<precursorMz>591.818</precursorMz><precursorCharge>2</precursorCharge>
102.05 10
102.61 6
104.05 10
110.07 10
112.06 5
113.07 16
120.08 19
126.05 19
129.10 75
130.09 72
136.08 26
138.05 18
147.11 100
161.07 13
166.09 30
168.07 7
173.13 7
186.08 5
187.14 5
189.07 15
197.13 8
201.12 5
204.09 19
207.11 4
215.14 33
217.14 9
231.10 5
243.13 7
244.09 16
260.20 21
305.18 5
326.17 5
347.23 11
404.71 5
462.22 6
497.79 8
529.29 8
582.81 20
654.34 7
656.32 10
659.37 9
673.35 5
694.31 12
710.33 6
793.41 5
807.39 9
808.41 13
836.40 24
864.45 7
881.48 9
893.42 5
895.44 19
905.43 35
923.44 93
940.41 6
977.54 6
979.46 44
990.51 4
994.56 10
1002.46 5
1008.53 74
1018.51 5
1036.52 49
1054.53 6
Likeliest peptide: GMLARGSYSIK (confidence 0.99)
Mods: none | Molecular formula: C51H87N15O15S | Matched intensity: 67% | Source protein: Rho GDP-dissociation inhibitor 1 (ARHGDIA, P52565) | Taxon: Homo sapiens | Observed mass: 1181.621 Da
Ion assignments:
y1: 147.11
b9: 923.44
y1-H2O: 129.10
a10: 1008.53
y1-NH3: 130.09
b10: 1036.52
b9-H2O: 905.43
Y immonium: 136.08
b8: 836.40
y2: 260.20
parent-H2O 2+: 582.81
a9: 895.44
b2: 189.07
a2: 161.07
a8: 808.41
y3: 347.23
M immonium: 104.05
y9: 994.56
b7-NH3: 656.32
y8: 881.48
y9 2+: 497.79
b5: 529.29
y6: 654.34
internal-SI-CO: 173.13
y8-NH3: 864.45
b9 2+: 462.22
y9-NH3: 977.54
b7: 673.35
internal-SI: 201.12
b10-H2O: 1018.51
y7-NH3: 793.41

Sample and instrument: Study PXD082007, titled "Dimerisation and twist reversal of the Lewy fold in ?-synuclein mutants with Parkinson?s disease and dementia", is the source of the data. The sample was sourced from Homo sapiens. Sarkosyl-insoluble pellets dissolved in hexafluoroisopropanol, dried, reduced/alkylated in urea, digested with Lys-C then trypsin, desalted on C18/Poros R3 stage tips; label-free LC-MS/MS on Q Exactive Plus Orbitrap. Sample conditions: material: brain; extract: sarkosyl-insoluble fraction; method: label-free LC-MS/MS, Q Exactive Plus. The enzyme used for digestion was trypsin. Precursor fragmentation: HCD.